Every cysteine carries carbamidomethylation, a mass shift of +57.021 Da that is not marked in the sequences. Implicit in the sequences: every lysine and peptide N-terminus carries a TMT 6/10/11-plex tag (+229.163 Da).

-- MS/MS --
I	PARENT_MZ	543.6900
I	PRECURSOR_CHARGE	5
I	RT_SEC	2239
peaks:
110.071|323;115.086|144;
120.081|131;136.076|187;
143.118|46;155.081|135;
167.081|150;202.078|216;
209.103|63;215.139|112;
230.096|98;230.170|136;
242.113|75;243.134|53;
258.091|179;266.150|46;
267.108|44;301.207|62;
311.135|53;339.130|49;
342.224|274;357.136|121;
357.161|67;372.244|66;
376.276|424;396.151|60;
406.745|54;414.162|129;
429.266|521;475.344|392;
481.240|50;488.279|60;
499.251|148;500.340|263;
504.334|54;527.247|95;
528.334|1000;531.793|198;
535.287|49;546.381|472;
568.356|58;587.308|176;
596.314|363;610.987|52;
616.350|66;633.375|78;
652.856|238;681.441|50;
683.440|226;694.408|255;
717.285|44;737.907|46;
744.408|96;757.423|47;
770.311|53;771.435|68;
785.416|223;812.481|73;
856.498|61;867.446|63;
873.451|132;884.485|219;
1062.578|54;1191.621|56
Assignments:
m/z 376.28: y1 +K
m/z 475.34: y2 +V
m/z 546.38: y3 +A
m/z 683.44: y4 +H
m/z 342.22: y4 2+
m/z 812.48: y5 +E
m/z 406.75: y5 2+
m/z 488.28: y6 2+ +Y
m/z 1062.58: y7 +S
m/z 531.79: y7 2+
m/z 1191.62: y8 +E
m/z 596.31: y8 2+
m/z 652.86: y9 2+ +I
m/z 737.91: y11 2+ +GL
m/z 867.45: y14 2+ +GSD
m/z 610.99: y15 3+ +P
m/z 301.21: b1 +A
m/z 372.24: b2 +A
m/z 429.27: b3 +G
m/z 528.33: b4 +V
m/z 785.42: b6 +PC
m/z 884.49: b7 +V
m/z 587.31: y8-H2O 2+
m/z 500.34: a4
m/z 757.42: a6
m/z 155.08: internal PG
m/z 209.10: internal HA
m/z 215.14: internal IE-CO
m/z 230.10: internal PC-CO
m/z 242.11: internal PGS
m/z 243.13: internal IE
m/z 258.09: internal PC
m/z 267.11: internal EH
m/z 357.16: internal VPC
m/z 414.16: internal PGSDG
m/z 527.25: internal PGSDGL
m/z 110.07: H immonium
m/z 136.08: Y immonium
m/z 230.17: cleaved tag
Matches: {"AAGVPCVPGSDGLIESYEHAVK": "firm, 99%"}
Precursor error: -0.5 ppm; Matched intensity: 76%; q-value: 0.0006; From protein: Biotin carboxylase (accC, A0A1Z3W569); Protein positions: 125-146; Neutral mass: 2713.414 Da
Probably co-isolated: GELSQELTAGITIEQK/4 at m/z 544.56, with y2 504.33, b4 616.35, y3 633.38, b5 744.41, b6 873.45

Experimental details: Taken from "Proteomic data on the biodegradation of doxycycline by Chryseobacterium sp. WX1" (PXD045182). The biological source of the sample is Chryseobacterium sp. P567. The proteins underwent trypsin digestion. Mass spectrometer: Orbitrap Exploris 480. Fragmentation method: HCD.